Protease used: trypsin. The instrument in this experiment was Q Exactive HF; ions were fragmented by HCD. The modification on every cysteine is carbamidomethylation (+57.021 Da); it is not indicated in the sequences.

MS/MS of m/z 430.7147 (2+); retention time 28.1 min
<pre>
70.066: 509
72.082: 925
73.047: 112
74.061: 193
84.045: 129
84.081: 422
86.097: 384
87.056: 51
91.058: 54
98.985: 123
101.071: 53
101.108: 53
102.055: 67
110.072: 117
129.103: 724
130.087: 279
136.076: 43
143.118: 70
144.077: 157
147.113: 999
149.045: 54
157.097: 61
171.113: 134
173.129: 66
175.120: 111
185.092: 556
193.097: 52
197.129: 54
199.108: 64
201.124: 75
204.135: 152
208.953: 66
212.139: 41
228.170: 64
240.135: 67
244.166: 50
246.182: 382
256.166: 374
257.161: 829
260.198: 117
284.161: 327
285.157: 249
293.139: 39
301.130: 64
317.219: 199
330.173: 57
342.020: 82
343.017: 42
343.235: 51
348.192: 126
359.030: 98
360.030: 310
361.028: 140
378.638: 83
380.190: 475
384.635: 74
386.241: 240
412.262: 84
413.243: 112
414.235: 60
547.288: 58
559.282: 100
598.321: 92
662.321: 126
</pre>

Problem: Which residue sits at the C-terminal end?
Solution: Lysine, symbol K.

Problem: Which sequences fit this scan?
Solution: {"TPDGM[+15.9949]PVK": "secure, 99%"}

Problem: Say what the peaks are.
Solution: y1 (147.113), imm V (72.082), y1-18 (129.103), imm P (70.066), y7^2 (380.190), imm K-17 (84.081), y2 (246.182), y1-17 (130.087), a1 (74.061), a2 (171.113), y7-64^2 (348.192), y6 (662.321), y6-64 (598.321), y2-18 (228.170), b2 (199.108), y5 (547.288), imm K (101.108), y3 (343.235)

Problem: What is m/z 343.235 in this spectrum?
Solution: mz=343.235; ion=y3; description=the last 3 residues (PVK), charge 1+

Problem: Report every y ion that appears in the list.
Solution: y1, y2, y3, y5, y6 and y7.

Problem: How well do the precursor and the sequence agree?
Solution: Referenced to the computed m/z of 430.7128, the error is +4.5 ppm.

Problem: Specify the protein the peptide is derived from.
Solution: RNA-binding protein 6 (RBM6, P78332), residues 478 to 485.